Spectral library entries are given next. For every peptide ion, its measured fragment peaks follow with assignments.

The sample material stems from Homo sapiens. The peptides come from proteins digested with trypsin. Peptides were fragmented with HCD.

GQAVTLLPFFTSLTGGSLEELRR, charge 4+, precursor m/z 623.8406
120.081 Th, 30 <imm F>
129.065 Th, 6
143.117 Th, 7 <int AV-CO>
152.034 Th, 7
169.060 Th, 19 <b2-NH3>
171.112 Th, 6 <int AV>
173.128 Th, 6 <int VT-CO>
175.118 Th, 16 <y1>
183.149 Th, 9 <int LP-CO>
186.087 Th, 42 <b2>
187.143 Th, 12 <int TL-CO>
195.137 Th, 5
201.123 Th, 6 <int VT>
211.143 Th, 7 <int LP>
215.138 Th, 16 <int TL>
217.133 Th, 34 <int PF-CO>
245.128 Th, 25 <int PF>
254.148 Th, 11 <int AVT-H2O>
257.123 Th, 31 <b3>
267.108 Th, 10
272.159 Th, 8 <int AVT>
296.196 Th, 10
356.192 Th, 5 <b4>
367.233 Th, 11
377.179 Th, 7
380.191 Th, 8
385.244 Th, 7 <int AVTL>
392.195 Th, 9 <int PFF>
453.243 Th, 7
474.739 Th, 7
475.232 Th, 7
508.776 Th, 25 <y9++>
552.314 Th, 9 <b6-H2O>
559.299 Th, 48 <y10++>
566.331 Th, 7
567.228 Th, 15
570.321 Th, 10 <b6>
603.986 Th, 12 <y16+++>
615.841 Th, 29 <y11++>
636.368 Th, 12
659.357 Th, 62 <y12++>
665.393 Th, 8 <b7-H2O>
679.376 Th, 6 <y18+++>
683.409 Th, 9 <b7>
700.875 Th, 7 <y13-H2O++>
709.880 Th, 82 <y13++>
735.317 Th, 12
735.438 Th, 10
774.412 Th, 13 <y14-H2O++>
783.414 Th, 85 <y14++>
847.946 Th, 7 <y15-H2O++>
848.394 Th, 13
849.556 Th, 7
856.948 Th, 40 <y15++>
896.470 Th, 20 <y16-H2O++>
905.475 Th, 100 <y16++>
919.558 Th, 7
920.561 Th, 8
930.468 Th, 5
962.017 Th, 9 <y17++>
999.519 Th, 8 <y9-NH3>
1018.553 Th, 5 <y18++>
1031.526 Th, 6
1100.559 Th, 8 <y10-NH3>
Conf.: 99%

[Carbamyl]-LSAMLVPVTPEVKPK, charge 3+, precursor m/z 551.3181
120.081 Th, 36
127.086 Th, 7
129.102 Th, 77 <a1>
130.065 Th, 10
130.086 Th, 10 <y1-NH3>
136.075 Th, 19
143.117 Th, 11
147.112 Th, 14 <y1>
157.097 Th, 34 <b1>
159.091 Th, 15
169.133 Th, 27 <int VP-CO>
171.112 Th, 7 <int TP-CO>
173.128 Th, 9 <int VT-CO>
175.118 Th, 12
183.112 Th, 13 <int VT-H2O>
183.149 Th, 7
185.164 Th, 7 <int LV-CO>
197.128 Th, 22 <int VP>
199.107 Th, 7 <int TP>
201.123 Th, 11 <int VT>
203.084 Th, 14 <int AM>
213.159 Th, 6 <int LV>
217.136 Th, 17 <int ML-CO>
226.118 Th, 36 <b2-H2O>
226.152 Th, 7 <y2-H2O>
227.102 Th, 14 <int PE>
228.169 Th, 10 <int VK>
234.143 Th, 6
244.128 Th, 11 <b2>
244.165 Th, 12 <y2>
245.095 Th, 7
245.131 Th, 22 <int ML>
254.149 Th, 10
285.162 Th, 6
290.116 Th, 30 <int SAM>
297.155 Th, 24 <b3-H2O>
298.177 Th, 22 <int PVT>
315.170 Th, 15
316.168 Th, 21 <int AML>
326.170 Th, 21 <int PEV>
349.214 Th, 19 <y6++>
372.262 Th, 8 <y3>
375.204 Th, 7
385.189 Th, 8
403.199 Th, 26 <int SAML>
427.218 Th, 7 <int VTPE>
446.205 Th, 10 <b4>
454.264 Th, 18 <int PEVK>
471.329 Th, 11 <y4>
488.793 Th, 11 <y9-H2O++>
497.799 Th, 33 <y9++>
502.264 Th, 10
524.268 Th, 6 <int PVTPE>
547.325 Th, 14
623.339 Th, 10 <int PVTPEV>
646.385 Th, 12
697.422 Th, 58 <y6>
751.435 Th, 12
774.440 Th, 6
798.469 Th, 28 <y7>
897.543 Th, 8 <y8>
976.582 Th, 6 <y9-H2O>
994.589 Th, 100 <y9>
1093.665 Th, 8 <y10>
Conf.: 99%

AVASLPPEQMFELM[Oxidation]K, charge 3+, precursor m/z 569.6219
120.081 Th, 10 <imm F>
129.102 Th, 10 <y1-H2O>
130.087 Th, 5 <y1-NH3>
143.118 Th, 88 <a2>
147.113 Th, 9 <y1>
171.113 Th, 51 <b2>
183.149 Th, 4
195.113 Th, 9 <int PP>
227.103 Th, 8 <int PE>
230.150 Th, 7 <y2-CH4SO>
240.134 Th, 4
242.150 Th, 11 <b3>
254.150 Th, 17 <int ASL-H2O>
270.163 Th, 8
272.160 Th, 4 <int ASL>
277.118 Th, 6 <y2-NH3>
294.148 Th, 16 <y2>
296.161 Th, 6
311.171 Th, 15 <b4-H2O>
324.155 Th, 25 <int PPE>
325.194 Th, 4
329.182 Th, 7 <b4>
341.182 Th, 8
343.196 Th, 4
343.234 Th, 8 <y3-CH4SO>
353.218 Th, 10
355.160 Th, 7 <int PEQ>
396.262 Th, 4
407.232 Th, 17 <y3>
414.272 Th, 5 <a5>
424.259 Th, 14 <b5-H2O>
442.267 Th, 11 <b5>
452.214 Th, 28 <int PPEQ>
454.267 Th, 4
462.720 Th, 7 <y7-H2O++>
472.279 Th, 5 <y4-CH4SO>
521.309 Th, 4 <b6-H2O>
536.276 Th, 12 <y4>
539.319 Th, 4 <b6>
552.774 Th, 7 <y9-CH4SO++>
576.263 Th, 4 <y9-NH3++>
583.253 Th, 6 <int PPEQM>
584.773 Th, 13 <y9++>
592.792 Th, 5
601.300 Th, 50 <y10-CH4SO++>
619.346 Th, 15 <y5-CH4SO>
624.788 Th, 7 <y10-NH3++>
633.299 Th, 100 <y10++>
683.342 Th, 30 <y5>
730.320 Th, 4 <int PPEQMF>
750.385 Th, 14 <y6-CH4SO>
814.383 Th, 20 <y6>
859.364 Th, 12
861.418 Th, 6
878.444 Th, 5 <y7-CH4SO>
893.470 Th, 4 <b9>
925.420 Th, 8 <y7-NH3>
942.440 Th, 9 <y7>
972.446 Th, 8
1007.494 Th, 4 <b10-NH3>
1104.541 Th, 10 <y9-CH4SO>
1168.538 Th, 14 <y9>
1201.594 Th, 7 <y10-CH4SO>
1265.593 Th, 13 <y10>
Conf.: 99%

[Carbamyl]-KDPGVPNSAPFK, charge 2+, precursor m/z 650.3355
120.080 Th, 11 <imm F>
129.102 Th, 39 <y1-H2O>
130.086 Th, 10 <y1-NH3>
136.075 Th, 16
147.112 Th, 21 <y1>
155.081 Th, 17 <int PG>
175.118 Th, 14
199.107 Th, 12
199.180 Th, 9
209.139 Th, 10
217.133 Th, 6 <int PF-CO>
226.118 Th, 13
226.153 Th, 7
227.175 Th, 18
237.134 Th, 10
244.128 Th, 19
244.164 Th, 5
245.129 Th, 7 <int PF>
249.097 Th, 6
252.096 Th, 8
254.149 Th, 7 <int PGV>
258.144 Th, 12
270.107 Th, 31 <b2-NH3>
276.153 Th, 14
277.118 Th, 10
287.134 Th, 24 <b2>
294.180 Th, 6 <y2>
301.129 Th, 7
341.180 Th, 7
359.238 Th, 10
369.175 Th, 8 <int DPGV>
370.173 Th, 6 <int PNSA>
374.243 Th, 9
390.201 Th, 7
391.233 Th, 35 <y3>
423.222 Th, 32
495.255 Th, 25
497.270 Th, 7
507.274 Th, 11 <y10++>
523.249 Th, 12 <b5-NH3>
536.311 Th, 7
540.279 Th, 7 <b5>
553.322 Th, 6
605.302 Th, 7
610.331 Th, 22
611.424 Th, 11
612.410 Th, 9
623.314 Th, 7
629.307 Th, 6
641.823 Th, 11 <precursor-NH3++>
672.305 Th, 6
693.375 Th, 16
743.382 Th, 6
757.375 Th, 7
760.394 Th, 100 <y7>
771.372 Th, 6
824.422 Th, 7
873.399 Th, 8
916.485 Th, 10 <y9>
1010.483 Th, 5
1013.538 Th, 50 <y10>
1058.485 Th, 7
1111.528 Th, 14 <y11-NH3>
1128.565 Th, 8 <y11>
Conf.: 99%

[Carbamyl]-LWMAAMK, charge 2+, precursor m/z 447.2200
120.080 Th, 21
123.080 Th, 7
129.102 Th, 99 <a1>
130.065 Th, 8
130.086 Th, 27 <y1-NH3>
132.080 Th, 12
136.075 Th, 19
141.102 Th, 34
143.117 Th, 16
147.112 Th, 40 <y1>
149.023 Th, 3
157.096 Th, 17 <b1>
157.960 Th, 3
159.091 Th, 77 <imm W>
167.055 Th, 11
170.060 Th, 8
171.112 Th, 7
173.128 Th, 3
174.986 Th, 18
175.089 Th, 4 <int MA-CO>
175.118 Th, 10
175.970 Th, 4
187.086 Th, 14
187.144 Th, 19
199.180 Th, 4
201.123 Th, 11
203.084 Th, 10 <int MA>
205.951 Th, 4
226.980 Th, 8
234.145 Th, 6
237.135 Th, 3
260.141 Th, 4 <y2-H2O>
260.195 Th, 18
272.003 Th, 8
272.175 Th, 29
274.121 Th, 46 <int MAA>
278.152 Th, 33 <y2>
290.131 Th, 8 <int WM-CO>
298.155 Th, 12
300.170 Th, 19
315.615 Th, 11
318.126 Th, 11 <int WM>
329.163 Th, 7
343.013 Th, 3
343.175 Th, 9 <b2>
349.189 Th, 30 <y3>
359.027 Th, 21
360.027 Th, 31
361.025 Th, 65
373.280 Th, 3
377.166 Th, 3
389.162 Th, 21 <int WMA>
405.975 Th, 12
420.226 Th, 53 <y4>
460.200 Th, 14 <int WMAA>
474.038 Th, 9
502.033 Th, 8
551.180 Th, 3
551.266 Th, 100 <y5>
555.386 Th, 18
563.324 Th, 7
586.326 Th, 6
607.379 Th, 7
737.343 Th, 77 <y6>
Conf.: 99%